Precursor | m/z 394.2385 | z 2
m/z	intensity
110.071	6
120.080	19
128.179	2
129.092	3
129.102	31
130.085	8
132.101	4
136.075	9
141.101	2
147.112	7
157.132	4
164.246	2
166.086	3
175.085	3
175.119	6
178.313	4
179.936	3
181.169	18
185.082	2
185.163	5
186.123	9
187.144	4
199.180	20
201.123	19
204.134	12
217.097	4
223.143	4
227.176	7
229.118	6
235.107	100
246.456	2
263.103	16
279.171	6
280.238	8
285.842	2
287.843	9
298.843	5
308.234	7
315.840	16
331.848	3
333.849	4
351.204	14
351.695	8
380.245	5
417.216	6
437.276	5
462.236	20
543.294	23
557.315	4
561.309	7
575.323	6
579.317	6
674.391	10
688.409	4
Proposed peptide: LLVE[Dehydrated]FGK
How sure: 90%
Modified residues: dehydration on E4
Chemical formula: C39H62N8O9
Calculated monoisotopic mass: 786.4640 Da
Mass error: -1.9 ppm
Intensity explained: 38%
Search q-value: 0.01
Order not shown by the fragments: none
Assignments:
110.071	6	none
120.080	19	imm(F)
128.179	2	none
129.092	3	none
129.102	31	y1-H2O
130.085	8	y1-NH3
132.101	4	none
136.075	9	none
141.101	2	none
147.112	7	y1
157.132	4	none
164.246	2	none
166.086	3	none
175.085	3	none
175.119	6	none
178.313	4	none
179.936	3	none
181.169	18	none
185.082	2	none
185.163	5	none
186.123	9	y2-H2O
187.144	4	none
199.180	20	a2
201.123	19	none
204.134	12	y2
217.097	4	none
223.143	4	none
227.176	7	b2
229.118	6	none
235.107	100	none
246.456	2	none
263.103	16	none
279.171	6	none
280.238	8	none
285.842	2	none
287.843	9	none
298.843	5	none
308.234	7	b3-H2O
315.840	16	none
331.848	3	none
333.849	4	none
351.204	14	y3
351.695	8	none
380.245	5	none
417.216	6	none
437.276	5	b4
462.236	20	y4
543.294	23	y5-H2O
557.315	4	none
561.309	7	y5
575.323	6	none
579.317	6	none
674.391	10	y6
688.409	4	none

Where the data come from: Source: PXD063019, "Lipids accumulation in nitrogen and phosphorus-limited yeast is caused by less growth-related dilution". Organisms in this study: Yarrowia lipolytica and Rhodotorula toruloides. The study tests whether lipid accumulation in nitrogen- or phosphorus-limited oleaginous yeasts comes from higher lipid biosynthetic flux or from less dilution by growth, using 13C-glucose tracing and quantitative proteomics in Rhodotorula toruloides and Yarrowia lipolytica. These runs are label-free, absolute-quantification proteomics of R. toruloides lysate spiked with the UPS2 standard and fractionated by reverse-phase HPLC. Conditions of this sample: strain: IFO0880; material: cells; method: label-free data-dependent acquisition, Orbitrap Fusion Lumos. Proteolysis: trypsin. Frag. method: HCD.